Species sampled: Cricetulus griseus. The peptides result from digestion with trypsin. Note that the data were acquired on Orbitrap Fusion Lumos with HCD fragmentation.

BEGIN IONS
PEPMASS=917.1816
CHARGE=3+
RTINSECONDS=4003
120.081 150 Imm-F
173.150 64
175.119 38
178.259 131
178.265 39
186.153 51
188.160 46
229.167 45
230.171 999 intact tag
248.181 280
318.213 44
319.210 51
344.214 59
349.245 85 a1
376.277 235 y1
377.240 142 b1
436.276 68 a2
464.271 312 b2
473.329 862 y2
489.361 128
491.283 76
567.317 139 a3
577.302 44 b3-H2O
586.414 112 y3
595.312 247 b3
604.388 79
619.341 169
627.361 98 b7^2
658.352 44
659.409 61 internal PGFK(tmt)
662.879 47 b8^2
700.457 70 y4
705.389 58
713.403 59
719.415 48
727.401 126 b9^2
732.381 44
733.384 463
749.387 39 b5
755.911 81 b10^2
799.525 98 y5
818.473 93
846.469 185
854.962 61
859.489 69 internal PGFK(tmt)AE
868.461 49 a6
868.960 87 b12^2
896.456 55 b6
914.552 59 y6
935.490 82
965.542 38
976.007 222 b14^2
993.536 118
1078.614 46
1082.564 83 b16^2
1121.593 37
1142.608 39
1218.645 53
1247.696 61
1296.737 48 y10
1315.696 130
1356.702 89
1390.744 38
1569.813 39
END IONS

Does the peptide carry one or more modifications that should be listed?
Yes. Modification(s): a TMT 6/10/11-plex tag on the N-terminus, a TMT 6/10/11-plex tag on K7 and a TMT 6/10/11-plex tag on K19.

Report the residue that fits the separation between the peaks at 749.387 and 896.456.
The distance between the peaks is 147.069, which fits the residue mass of phenylalanine (F), 147.068.

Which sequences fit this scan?
(tmt)-FSMPGFK(tmt)AEGPEVDVNLPK(tmt) (0.99)

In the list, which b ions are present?
b1, b2, b3, b5, b6, b7, b8, b9, b10, b12, b14 and b16.

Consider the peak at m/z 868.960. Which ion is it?
m/z 868.960 is labelled b12^2, which refers to the first 12 residues (FSMPGFKAEGPE), charge 2+.